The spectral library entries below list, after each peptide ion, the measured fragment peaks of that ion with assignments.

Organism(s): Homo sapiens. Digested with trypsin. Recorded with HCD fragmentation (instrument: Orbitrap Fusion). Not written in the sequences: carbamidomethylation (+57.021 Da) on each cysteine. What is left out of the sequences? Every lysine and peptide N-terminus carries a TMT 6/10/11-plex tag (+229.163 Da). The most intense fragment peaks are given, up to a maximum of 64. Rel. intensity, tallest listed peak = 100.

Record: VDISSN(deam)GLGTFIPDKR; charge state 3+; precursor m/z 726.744
(101.071;13)
(102.055;13)
(110.071;14)
(120.081;34) imm. F
(136.076;47)
(173.456;29)
(175.119;22) y1
(186.087;16)
(230.170;69) tag ion
(248.181;46)
(266.692;96) y2 2+
(297.155;12)
(301.243;11) a1
(322.187;14)
(327.130;13)
(329.238;18) b1
(372.732;13) y4 2+
(376.276;38)
(412.183;15)
(433.297;11)
(444.266;40) b2
(490.319;52)
(531.337;12)
(532.377;33) y2
(557.353;17) b3
(579.288;18)
(615.368;16)
(618.378;26)
(644.383;18) b4
(660.377;63)
(666.896;100) y10 2+
(667.332;16)
(719.427;51)
(720.742;29) prec-H2O 3+
(728.441;12)
(731.407;12) b5
(742.352;12)
(744.457;40) y4
(759.448;29)
(764.062;11)
(764.398;26)
(809.422;20)
(811.441;19) y13 2+
(818.497;11)
(818.753;14)
(846.442;64) b6
(856.448;11)
(857.540;11) y5
(860.495;26)
(867.982;26) y14 2+
(899.502;12)
(903.465;28) b7
(917.516;52)
(925.499;18) y15 2+
(969.526;15)
(1002.551;11) b15 2+
(1010.549;15)
(1011.050;37)
(1011.552;52)
(1016.549;15) b8
(1156.599;11) b10-H2O
(1162.683;11) y8
(1174.619;11) b10
(1646.841;18) b14
Conf.: 99%